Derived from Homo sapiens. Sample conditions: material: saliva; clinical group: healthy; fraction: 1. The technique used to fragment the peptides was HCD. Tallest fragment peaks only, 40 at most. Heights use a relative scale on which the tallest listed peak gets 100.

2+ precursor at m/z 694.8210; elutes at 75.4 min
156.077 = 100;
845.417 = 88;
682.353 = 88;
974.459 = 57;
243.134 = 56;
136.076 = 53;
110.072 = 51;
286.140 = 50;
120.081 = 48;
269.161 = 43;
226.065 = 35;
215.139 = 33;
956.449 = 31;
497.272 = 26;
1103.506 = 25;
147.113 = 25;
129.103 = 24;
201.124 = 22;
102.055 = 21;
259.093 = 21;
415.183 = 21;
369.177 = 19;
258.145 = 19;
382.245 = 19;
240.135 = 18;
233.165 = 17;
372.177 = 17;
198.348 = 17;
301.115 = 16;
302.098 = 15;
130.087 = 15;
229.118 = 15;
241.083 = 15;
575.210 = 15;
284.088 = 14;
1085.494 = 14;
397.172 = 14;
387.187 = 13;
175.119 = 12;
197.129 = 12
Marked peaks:
156.08,y1
845.42,y7
682.35,y6
974.46,y8
243.13,internal LE
136.08,imm. Y
110.07,imm. H
286.14,b3
269.16,y2
215.14,internal LE-CO
956.45,y8-H2O
497.27,y4
1103.51,y9
201.12,internal DL-CO
102.06,imm. E
259.09,internal EE
415.18,b4
258.15,a3
382.25,y3
372.18,internal LEE
301.12,internal GQD
229.12,internal DL
241.08,internal EE-H2O
1085.49,y9-H2O
397.17,b4-H2O
387.19,a4
Hits: {"GDLEEYGQDLLH": 0.99}
Mass error: +1.3 ppm
From protein: Nicotinamide phosphoribosyltransferase (NAMPT, P43490)
Position in protein: 448-459
Precursor neutral mass: 1387.627 Da